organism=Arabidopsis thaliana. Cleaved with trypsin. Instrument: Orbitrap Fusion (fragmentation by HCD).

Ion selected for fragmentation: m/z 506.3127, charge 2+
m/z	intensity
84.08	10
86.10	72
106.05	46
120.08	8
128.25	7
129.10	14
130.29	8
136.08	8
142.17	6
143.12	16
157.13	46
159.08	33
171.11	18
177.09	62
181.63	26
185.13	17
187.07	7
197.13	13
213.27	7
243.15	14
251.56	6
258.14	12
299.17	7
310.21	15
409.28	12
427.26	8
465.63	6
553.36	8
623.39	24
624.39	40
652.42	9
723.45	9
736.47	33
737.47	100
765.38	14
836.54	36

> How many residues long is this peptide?
10 residues in total.

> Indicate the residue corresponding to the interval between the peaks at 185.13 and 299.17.
That is a gap of 114.04, so it matches asparagine (N) (residue mass 114.04).

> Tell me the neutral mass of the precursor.
Take the m/z, subtract 1.00728, multiply what remains by 2, and you get 1010.611 Da.

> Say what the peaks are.
84.08 = imm(K-NH3) | 86.10 = imm(L/I) | 106.05 = y1 | 143.12 = internal VA-CO | 157.13 = a2 | 159.08 = y2-H2O | 171.11 = internal VA | 177.09 = y2 | 185.13 = b2 | 197.13 = internal PV | 243.15 = internal NK | 258.14 = y3-H2O | 299.17 = b3 | 310.21 = internal PVI | 409.28 = internal PVIV | 427.26 = b4 | 623.39 = b6 | 736.47 = b7

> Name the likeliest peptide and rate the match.
ALNKPVIVAS (prob. 0.99)

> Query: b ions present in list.
b2, b3, b4, b6 and b7.

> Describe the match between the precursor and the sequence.
Calculation gives m/z 506.3135, hence an error of -1.6 ppm.

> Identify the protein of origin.
Plastidial pyruvate kinase 1, chloroplastic (PKP1, Q9LIK0), residues 393 to 402; it is shared, with other genes numbering 3.